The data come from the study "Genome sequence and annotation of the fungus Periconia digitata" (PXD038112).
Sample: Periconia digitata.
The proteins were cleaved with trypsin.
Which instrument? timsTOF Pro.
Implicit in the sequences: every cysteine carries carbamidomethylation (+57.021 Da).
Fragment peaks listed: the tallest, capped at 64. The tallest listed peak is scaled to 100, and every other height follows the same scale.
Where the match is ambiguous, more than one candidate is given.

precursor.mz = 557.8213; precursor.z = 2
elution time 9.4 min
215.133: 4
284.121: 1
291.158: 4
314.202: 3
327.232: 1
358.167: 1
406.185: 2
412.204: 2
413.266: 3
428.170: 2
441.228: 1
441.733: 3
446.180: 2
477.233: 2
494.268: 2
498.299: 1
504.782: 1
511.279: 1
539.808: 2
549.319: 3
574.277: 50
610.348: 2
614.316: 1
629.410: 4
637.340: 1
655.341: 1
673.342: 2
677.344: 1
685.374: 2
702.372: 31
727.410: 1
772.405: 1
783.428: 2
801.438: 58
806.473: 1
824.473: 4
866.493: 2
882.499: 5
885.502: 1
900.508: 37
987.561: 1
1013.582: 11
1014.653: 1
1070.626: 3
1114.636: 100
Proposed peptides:
- TLVVKPADGSK	99%
Modified residues: none; Precursor mass error: -10.2 ppm; Protein match: Aconitate hydratase, mitochondrial (PDIGIT_LOCUS11642, A0A9W4UKW9); Location: 738-748; Protein's organism: Periconia digitata; Measured neutral mass: 1113.628 Da; Termini: one end was not made by the enzyme; Residues whose order the peaks leave open: G9-K11
Fragment ions: 215.133 b2; 284.121 int PAD; 291.158 y3; 314.202 b3; 406.185 y4; 413.266 b4; 428.170 int PADGS; 477.233 y5; 498.299 y10-18^2; 549.319 prec-17^2; 574.277 y6; 702.372 y7; 783.428 y8-18; 801.438 y8; 806.473 b8-18; 824.473 b8; 882.499 y9-18; 900.508 y9; 1013.582 y10; 1114.636 prec